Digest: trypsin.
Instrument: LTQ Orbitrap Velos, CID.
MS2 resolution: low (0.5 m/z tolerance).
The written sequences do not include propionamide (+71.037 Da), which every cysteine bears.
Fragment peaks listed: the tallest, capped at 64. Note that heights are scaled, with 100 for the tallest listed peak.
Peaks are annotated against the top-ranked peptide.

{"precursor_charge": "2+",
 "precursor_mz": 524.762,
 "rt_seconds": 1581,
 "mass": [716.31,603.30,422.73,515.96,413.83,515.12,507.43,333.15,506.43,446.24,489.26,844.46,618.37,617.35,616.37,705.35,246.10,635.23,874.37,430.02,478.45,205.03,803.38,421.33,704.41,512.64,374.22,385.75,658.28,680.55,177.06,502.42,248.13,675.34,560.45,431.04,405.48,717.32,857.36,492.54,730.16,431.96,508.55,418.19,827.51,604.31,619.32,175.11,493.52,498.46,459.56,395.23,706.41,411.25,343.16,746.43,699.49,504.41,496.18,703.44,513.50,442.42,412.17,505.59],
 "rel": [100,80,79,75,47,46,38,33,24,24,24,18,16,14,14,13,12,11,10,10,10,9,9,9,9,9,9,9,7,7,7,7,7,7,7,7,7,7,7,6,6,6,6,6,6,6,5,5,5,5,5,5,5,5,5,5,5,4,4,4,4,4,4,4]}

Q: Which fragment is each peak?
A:
175.11	y1
246.10	y2
374.22	y3
489.26	y4
603.30	y5
716.31	y6
844.46	y7
422.73	y7++
205.03	b2
333.15	b3
446.24	b4
675.34	b6
803.38	b7
874.37	b8
413.83	y7-H2O++
658.28	b6-NH3
857.36	b8-NH3
177.06	a2
515.96	precursor-H2O++
604.31	y5 isotope
717.32	y6 isotope

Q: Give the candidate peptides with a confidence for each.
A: GFQINDQAR
ID confidence: almost certain
Also possible: none found